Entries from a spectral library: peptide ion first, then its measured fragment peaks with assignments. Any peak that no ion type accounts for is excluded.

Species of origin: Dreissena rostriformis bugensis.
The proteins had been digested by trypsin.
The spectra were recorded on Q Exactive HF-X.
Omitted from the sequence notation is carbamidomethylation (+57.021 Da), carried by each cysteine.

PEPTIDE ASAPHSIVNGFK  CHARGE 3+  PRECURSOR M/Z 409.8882
(764.430,999) = y7
(120.081,918) = imm. F
(129.102,841) = y1-H2O
(451.249,800) = y8++
(110.072,774) = imm. H
(131.082,712) = a2
(499.774,698) = y9++
(147.113,609) = y1
(159.077,483) = b2
(442.243,453) = y8-H2O++
(130.086,415) = y1-NH3
(901.482,334) = y8
(564.318,297) = y5
(465.245,273) = y4
(490.768,257) = y9-H2O++
(677.398,229) = y6
(351.202,167) = y3
(294.182,167) = y2
(747.409,166) = y7-NH3
(393.188,156) = SAPH internal
(448.221,155) = y4-NH3
(141.065,146) = b2-H2O
Certainty: 99%

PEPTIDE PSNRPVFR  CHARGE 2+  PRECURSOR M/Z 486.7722
(175.119,999) = y1
(478.260,723) = precursor-NH3++
(858.458,679) = y7-NH3
(518.309,560) = y4
(477.766,450) = precursor-H2O++
(771.428,311) = y6-NH3
(120.081,299) = imm. F
(770.430,283) = a7
(185.092,246) = b2
(157.097,238) = a2
(798.424,222) = b7
(455.238,201) = b4
(158.093,182) = y1-NH3
(112.087,171) = imm. R-NH3
(651.362,134) = b6
(305.160,97) = y2-NH3
(623.363,94) = a6
(438.206,84) = b4-NH3
(197.128,81) = PV internal
(501.280,80) = y4-NH3
(394.731,73) = y6++
(299.135,73) = b3
Certainty: 95%

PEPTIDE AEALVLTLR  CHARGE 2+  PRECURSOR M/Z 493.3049
(201.087,999) = b2
(601.401,821) = y5
(785.522,812) = y7
(173.092,610) = a2
(502.334,608) = y4
(272.124,532) = b3
(175.119,473) = y1
(714.485,441) = y6
(389.250,188) = y3
(102.055,168) = imm. E
(244.130,146) = a3
(357.213,96) = a4
(158.092,87) = y1-NH3
(385.206,83) = b4
(271.177,76) = y2-NH3
Certainty: 99%